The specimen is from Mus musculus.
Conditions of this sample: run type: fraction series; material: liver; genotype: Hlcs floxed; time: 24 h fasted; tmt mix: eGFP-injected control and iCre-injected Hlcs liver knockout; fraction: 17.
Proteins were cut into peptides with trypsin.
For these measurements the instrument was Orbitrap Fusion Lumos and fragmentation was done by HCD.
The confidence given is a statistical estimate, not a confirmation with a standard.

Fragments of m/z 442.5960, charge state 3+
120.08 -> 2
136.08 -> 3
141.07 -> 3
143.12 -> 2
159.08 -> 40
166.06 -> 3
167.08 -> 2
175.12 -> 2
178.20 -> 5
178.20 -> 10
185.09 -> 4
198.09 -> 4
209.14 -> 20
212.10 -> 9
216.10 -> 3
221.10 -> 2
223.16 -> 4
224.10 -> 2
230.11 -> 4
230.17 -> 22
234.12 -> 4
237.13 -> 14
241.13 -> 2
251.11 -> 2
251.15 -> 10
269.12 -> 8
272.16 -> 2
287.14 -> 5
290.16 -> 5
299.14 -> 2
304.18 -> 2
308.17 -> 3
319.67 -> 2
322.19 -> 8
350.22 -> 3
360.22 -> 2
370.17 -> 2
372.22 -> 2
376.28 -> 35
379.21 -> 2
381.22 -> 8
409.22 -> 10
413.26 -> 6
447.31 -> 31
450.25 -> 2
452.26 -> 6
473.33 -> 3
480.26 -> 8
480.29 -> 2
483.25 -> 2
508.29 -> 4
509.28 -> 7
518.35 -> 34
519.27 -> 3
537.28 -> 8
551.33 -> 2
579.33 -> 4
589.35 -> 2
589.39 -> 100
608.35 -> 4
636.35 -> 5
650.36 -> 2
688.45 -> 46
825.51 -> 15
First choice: TGASALHVAAAK(+229.16) (high, 99%)
Elemental formula: C55[13C]4H101N16[15N]O17
Cleavages seen: 8 of 11
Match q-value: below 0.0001
From protein: Protein phosphatase 1 regulatory subunit 12C (Ppp1r12c, Q3UMT1)
Observed mass: 1324.766 Da
Order not fixed by the main ion series: T1-G2, S4-L6
Annotation:
| m/z | ion |
|---|---|
| 589.39 | y4 |
| 688.45 | y5 |
| 159.08 | b2 |
| 376.28 | y1 |
| 518.35 | y3 |
| 447.31 | y2 |
| 230.17 | tag ion |
| 209.14 | internal HV-CO |
| 825.51 | y6 |
| 237.13 | internal HV |
| 251.15 | internal LH |
| 409.22 | internal SALH |
| 212.10 | b3-H2O |
| 322.19 | internal ALH |
| 413.26 | y6++ |
| 287.14 | internal GASA |
| 198.09 | internal GAS-H2O |
| 230.11 | b3 |
| 223.16 | internal LH-CO |
| 216.10 | internal GAS |
| 308.17 | internal HVA |
| 141.07 | b2-H2O |
| 350.22 | internal LHV |
| 319.67 | b7++ |
| 379.21 | internal HVAA |
| 272.16 | internal SAL |
| 370.17 | b5-H2O |
| 483.25 | b6-H2O |
| 299.14 | b4-H2O |